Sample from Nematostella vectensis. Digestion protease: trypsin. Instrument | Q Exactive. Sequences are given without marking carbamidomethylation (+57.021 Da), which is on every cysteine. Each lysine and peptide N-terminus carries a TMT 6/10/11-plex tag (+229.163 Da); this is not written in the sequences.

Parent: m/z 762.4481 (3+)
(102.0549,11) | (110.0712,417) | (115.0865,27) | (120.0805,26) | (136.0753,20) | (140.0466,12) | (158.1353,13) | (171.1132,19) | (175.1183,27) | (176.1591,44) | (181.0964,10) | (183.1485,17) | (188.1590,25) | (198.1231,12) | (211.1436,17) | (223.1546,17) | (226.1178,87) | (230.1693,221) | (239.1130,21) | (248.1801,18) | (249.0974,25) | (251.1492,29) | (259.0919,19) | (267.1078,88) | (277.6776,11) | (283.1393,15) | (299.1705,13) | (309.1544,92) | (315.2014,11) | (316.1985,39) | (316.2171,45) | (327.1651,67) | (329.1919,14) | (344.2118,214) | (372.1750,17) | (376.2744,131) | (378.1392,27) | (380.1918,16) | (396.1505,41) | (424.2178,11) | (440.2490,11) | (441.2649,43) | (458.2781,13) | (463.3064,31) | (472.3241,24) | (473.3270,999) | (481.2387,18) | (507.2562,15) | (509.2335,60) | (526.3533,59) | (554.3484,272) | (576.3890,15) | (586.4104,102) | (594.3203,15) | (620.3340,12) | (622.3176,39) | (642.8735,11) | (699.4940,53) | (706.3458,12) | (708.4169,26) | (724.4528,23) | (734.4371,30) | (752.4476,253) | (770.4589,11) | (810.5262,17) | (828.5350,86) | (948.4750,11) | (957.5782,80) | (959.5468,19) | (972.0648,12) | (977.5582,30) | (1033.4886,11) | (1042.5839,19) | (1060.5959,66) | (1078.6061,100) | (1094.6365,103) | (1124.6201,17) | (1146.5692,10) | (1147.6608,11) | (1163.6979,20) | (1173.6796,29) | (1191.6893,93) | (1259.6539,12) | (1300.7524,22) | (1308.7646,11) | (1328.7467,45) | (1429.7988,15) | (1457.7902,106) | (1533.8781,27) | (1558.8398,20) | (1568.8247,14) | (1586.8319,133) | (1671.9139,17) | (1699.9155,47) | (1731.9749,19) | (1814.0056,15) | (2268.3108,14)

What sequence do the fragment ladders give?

The neutral mass is 2284.322 Da for the 3+ precursor at m/z 762.4481.

With water plus a proton (19.018) as the starting point, the y ladder from the C-terminus reads:
y1 376.2744: +357.2566 = K(+229.16)
y2 473.3270: +97.0526 = P
y3 586.4104: +113.0834 = L/I
y4 699.4940: +113.0836 = L/I
y5 828.5350: +129.0410 = E
y6 957.5782: +129.0432 = E
y7 1094.6365: +137.0583 = H
y9 1308.7646: +214.1281 = perhaps L/I + T (order unknown)
y11 1533.8781: +225.1135 = perhaps P + Q (order unknown)
y13 1731.9749: +198.0968 = perhaps P + T (order unknown)
Last y ion to MH+: 553.35 = an unresolved gap

Starting from a proton (1.007), the b series reads from the N-terminus:
b1 344.2118: +343.2045 = N with the terminal +229.16
b2 441.2649: +97.0531 = P
b3 554.3484: +113.0835 = L/I
b5 752.4476: +198.0992 = perhaps P + T (order unknown)
b7 977.5582: +225.1106 = perhaps P + Q (order unknown)
b8 1078.6061: +101.0479 = T
b9 1191.6893: +113.0832 = L/I
b10 1328.7467: +137.0574 = H
b11 1457.7902: +129.0435 = E
b12 1586.8319: +129.0417 = E
b13 1699.9155: +113.0836 = L/I
From the last b ion up to MH+ less water: 567.40 = an unresolved gap

What the steps support is NPL[198.0992][225.1106]TLHEELLPK; they leave the rest open. L is written for L/I.

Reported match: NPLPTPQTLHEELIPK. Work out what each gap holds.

The gap of 198.0992 is PT, calculated 198.100.
The gap of 225.1106 is PQ, calculated 225.111.
Whole peptide: calculated 2284.320 Da, measured 2284.322.

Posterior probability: 99%
Ion assignments:
- imm E, 102.05
- imm H, 110.07
- internal-PL-CO, 183.15
- internal-PQ-CO, 198.12
- internal-PL, 211.14
- internal-LH-CO, 223.15
- internal-PQ, 226.12
- cleaved tag, 230.17
- internal-HE-CO, 239.11
- internal-HE-H2O, 249.10
- internal-LH, 251.15
- internal-EE, 259.09
- internal-HE, 267.11
- internal-TPQ-H2O, 309.15
- a1, 316.22
- internal-TPQ, 327.17
- b1, 344.21
- internal-EEL, 372.18
- y1, 376.27
- internal-HEE-H2O, 378.14
- internal-LHE, 380.19
- internal-HEE, 396.15
- internal-PTPQ, 424.22
- internal-PQTL, 440.25
- b2, 441.26
- y2, 473.33
- internal-TLHE, 481.24
- internal-LHEE, 509.23
- a3, 526.35
- b3, 554.35
- y3, 586.41
- y4, 699.49
- internal-PQTLHE, 706.35
- a5, 724.45
- b5-H2O, 734.44
- b5, 752.45
- y5-H2O, 810.53
- y5, 828.54
- y6, 957.58
- b7-H2O, 959.55
- b7, 977.56
- b8-H2O, 1060.60
- b8, 1078.61
- y7, 1094.64
- a9, 1163.70
- b9-H2O, 1173.68
- b9, 1191.69
- a10, 1300.75
- y9, 1308.76
- b10, 1328.75
- a11, 1429.80
- b11, 1457.79
- y11, 1533.88
- a12, 1558.84
- b12-H2O, 1568.82
- b12, 1586.83
- a13, 1671.91
- b13, 1699.92
- y13, 1731.97